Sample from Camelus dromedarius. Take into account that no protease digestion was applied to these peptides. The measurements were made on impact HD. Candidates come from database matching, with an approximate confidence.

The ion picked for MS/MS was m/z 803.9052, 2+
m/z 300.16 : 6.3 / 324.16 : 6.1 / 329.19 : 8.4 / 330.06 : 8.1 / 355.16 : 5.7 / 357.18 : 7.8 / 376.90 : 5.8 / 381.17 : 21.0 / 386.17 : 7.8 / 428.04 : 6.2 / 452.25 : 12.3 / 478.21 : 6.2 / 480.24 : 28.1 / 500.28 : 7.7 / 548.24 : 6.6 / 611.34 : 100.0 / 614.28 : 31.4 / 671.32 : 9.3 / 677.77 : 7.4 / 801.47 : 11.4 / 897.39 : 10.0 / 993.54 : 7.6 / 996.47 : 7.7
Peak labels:
611.34: y6
993.54: y10
386.17: b4
614.28: b6
897.39: b9
996.47: b10
324.16: PPE internal
357.18: QDL internal
Possible peptides:
- AADQDLGPEVPPEGVL | highly likely, 90%
Modifications: none
Precursor error: +4.5 ppm
Cleavages seen: 4 of 15
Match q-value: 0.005
Residues whose order the peaks leave open: A1-Q4, D5-L6, G7-E9, P11-L16